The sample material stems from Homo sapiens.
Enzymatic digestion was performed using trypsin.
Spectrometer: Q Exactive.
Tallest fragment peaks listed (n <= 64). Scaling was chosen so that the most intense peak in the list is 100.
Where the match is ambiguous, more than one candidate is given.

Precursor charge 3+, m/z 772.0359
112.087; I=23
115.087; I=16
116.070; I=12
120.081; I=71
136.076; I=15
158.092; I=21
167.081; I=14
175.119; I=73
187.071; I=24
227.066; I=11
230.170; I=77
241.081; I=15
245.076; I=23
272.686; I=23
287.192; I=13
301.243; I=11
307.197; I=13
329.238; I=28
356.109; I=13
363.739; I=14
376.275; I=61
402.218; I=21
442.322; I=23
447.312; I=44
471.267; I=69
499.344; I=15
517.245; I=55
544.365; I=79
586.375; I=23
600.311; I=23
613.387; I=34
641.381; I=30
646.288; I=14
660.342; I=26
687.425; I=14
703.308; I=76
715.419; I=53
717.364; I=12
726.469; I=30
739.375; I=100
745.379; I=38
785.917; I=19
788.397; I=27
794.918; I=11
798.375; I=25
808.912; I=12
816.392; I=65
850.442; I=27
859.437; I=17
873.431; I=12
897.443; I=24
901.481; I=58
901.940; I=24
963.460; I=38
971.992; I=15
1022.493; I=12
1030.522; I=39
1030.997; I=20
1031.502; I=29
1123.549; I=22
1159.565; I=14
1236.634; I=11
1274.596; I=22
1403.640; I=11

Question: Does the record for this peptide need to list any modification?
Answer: Yes: a TMT 6/10/11-plex tag on the N-terminus and phosphorylation on S12.

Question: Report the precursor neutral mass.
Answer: In daltons, 2313.086, from (m/z − 1.00728) × 3.

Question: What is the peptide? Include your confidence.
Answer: (+229.16)-GDDEGIFISRVS(+79.97)EEGPAAR (confidence 0.99)

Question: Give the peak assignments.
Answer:
m/z 175.119: y1
m/z 471.267: y5
m/z 600.311: y6
m/z 287.192: b1
m/z 402.218: b2
m/z 517.245: b3
m/z 646.288: b4
m/z 703.308: b5
m/z 816.392: b6
m/z 963.460: b7
m/z 660.342: b10 2+
m/z 158.092: y1-NH3
m/z 897.443: y9-H3PO4
m/z 785.917: y15-H3PO4 2+
m/z 850.442: y16-H3PO4 2+
m/z 798.375: b6-H2O
m/z 808.912: b13-H3PO4 2+
m/z 873.431: b14-H3PO4 2+
m/z 901.940: b15-H3PO4 2+
m/z 788.397: a6
m/z 739.375: precursor-H3PO4 3+
m/z 187.071: EG internal
m/z 227.066: DE-H2O internal
m/z 245.076: DE internal
m/z 112.087: R-NH3 immonium
m/z 120.081: F immonium
m/z 230.170: tag ion